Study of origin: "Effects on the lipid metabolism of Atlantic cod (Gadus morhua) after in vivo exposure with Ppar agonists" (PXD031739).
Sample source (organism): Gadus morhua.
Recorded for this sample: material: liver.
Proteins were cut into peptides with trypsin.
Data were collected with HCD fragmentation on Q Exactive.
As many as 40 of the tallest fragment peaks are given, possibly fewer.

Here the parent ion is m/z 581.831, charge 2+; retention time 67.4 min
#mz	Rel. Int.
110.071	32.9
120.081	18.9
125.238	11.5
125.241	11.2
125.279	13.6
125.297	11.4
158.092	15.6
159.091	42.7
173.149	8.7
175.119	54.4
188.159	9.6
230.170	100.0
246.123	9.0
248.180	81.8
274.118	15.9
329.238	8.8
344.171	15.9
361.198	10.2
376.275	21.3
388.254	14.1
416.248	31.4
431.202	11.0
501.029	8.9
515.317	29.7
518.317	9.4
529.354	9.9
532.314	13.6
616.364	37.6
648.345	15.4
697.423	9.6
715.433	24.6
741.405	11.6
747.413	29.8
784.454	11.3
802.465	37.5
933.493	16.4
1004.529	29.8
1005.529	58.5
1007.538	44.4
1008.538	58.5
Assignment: [TMT6plex]-WVTVSWR
Confidence: 0.99
PTMs: a TMT 6/10/11-plex tag on the N-terminus
Formula: C53[13C]4H84N13[15N]O12
Calculated monoisotopic mass: 1161.6498 Da
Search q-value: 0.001
Precursor neutral mass: 1161.647 Da
Stretches of unproven order: none
Peak labels:
158.092  y1-NH3
159.091  imm. W
175.119  y1
230.170  cleaved tag
344.171  y2-NH3
361.198  y2
388.254  a1
416.248  b1
431.202  y3-NH3
515.317  b2
616.364  b3
648.345  y5
697.423  b4-H2O
715.433  b4
747.413  y6
784.454  b5-H2O
802.465  b5